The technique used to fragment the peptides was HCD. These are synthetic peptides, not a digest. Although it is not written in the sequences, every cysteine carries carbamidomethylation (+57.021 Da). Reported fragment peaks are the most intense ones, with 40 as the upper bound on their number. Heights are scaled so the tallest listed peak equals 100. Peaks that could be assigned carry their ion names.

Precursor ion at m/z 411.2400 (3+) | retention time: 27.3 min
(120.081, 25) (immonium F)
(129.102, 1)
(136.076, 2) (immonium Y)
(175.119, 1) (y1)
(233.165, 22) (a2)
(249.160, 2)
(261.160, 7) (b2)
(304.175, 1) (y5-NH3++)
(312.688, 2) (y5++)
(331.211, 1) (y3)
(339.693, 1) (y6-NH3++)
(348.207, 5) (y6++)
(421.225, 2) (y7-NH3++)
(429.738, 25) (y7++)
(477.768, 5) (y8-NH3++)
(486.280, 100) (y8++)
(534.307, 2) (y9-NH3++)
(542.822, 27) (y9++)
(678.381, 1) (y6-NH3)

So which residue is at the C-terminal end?
Arginine, i.e. R.

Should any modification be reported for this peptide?
No modifications to list.

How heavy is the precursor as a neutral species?
Multiplying (m/z − 1.00728) by 3 gives a neutral mass of 1230.698 Da.

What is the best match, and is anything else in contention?
* FLLYAHRVGR: confident